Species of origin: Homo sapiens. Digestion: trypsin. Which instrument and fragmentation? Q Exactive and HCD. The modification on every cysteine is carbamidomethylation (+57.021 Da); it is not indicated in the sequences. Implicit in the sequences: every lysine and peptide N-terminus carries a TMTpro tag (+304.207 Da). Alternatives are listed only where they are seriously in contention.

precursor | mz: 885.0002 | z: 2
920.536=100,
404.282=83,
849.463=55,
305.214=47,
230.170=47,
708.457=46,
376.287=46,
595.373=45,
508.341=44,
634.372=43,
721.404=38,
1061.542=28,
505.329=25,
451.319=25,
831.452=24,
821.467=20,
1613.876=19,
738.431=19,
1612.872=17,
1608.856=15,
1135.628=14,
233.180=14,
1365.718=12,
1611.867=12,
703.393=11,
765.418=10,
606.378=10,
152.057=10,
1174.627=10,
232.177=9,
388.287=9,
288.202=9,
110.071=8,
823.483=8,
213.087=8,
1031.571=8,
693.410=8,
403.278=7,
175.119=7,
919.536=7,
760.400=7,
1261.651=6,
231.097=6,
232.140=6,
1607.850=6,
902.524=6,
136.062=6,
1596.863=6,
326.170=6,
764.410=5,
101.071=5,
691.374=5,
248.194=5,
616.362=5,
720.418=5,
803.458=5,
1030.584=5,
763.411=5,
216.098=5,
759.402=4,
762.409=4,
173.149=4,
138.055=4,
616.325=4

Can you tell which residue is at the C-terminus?
K (lysine).

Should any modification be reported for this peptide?
No.

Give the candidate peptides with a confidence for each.
VTESQPDLSGK
Estimated confidence: confident

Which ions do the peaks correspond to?
101.071 is imm(Q) | 213.087 is internal PD | 216.098 is internal SQ | 231.097 is internal TE | 305.214 is tag ion | 326.170 is internal PDL | 376.287 is a1 | 404.282 is b1 | 451.319 is y1 | 505.329 is b2 | 508.341 is y2 | 595.373 is y3 | 606.378 is a3 | 616.362 is b3-H2O | 634.372 is b3 | 693.410 is a4 | 703.393 is b4-H2O | 708.457 is y4 | 721.404 is b4 | 821.467 is a5 | 823.483 is y5 | 831.452 is b5-H2O | 849.463 is b5 | 902.524 is y6-H2O | 920.536 is y6 | 1030.584 is y7-H2O | 1031.571 is y7-NH3 | 1061.542 is b7 | 1135.628 is y8 | 1174.627 is b8 | 1261.651 is b9 | 1365.718 is y10

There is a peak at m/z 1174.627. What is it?
The ion b8 accounts for m/z 1174.627: the first 8 residues (VTESQPDL), charge 1+.

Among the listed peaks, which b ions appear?
b1, b2, b3, b4, b5, b7, b8 and b9.

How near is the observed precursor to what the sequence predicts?
Theory gives m/z 885.0005; the error is then -0.3 ppm.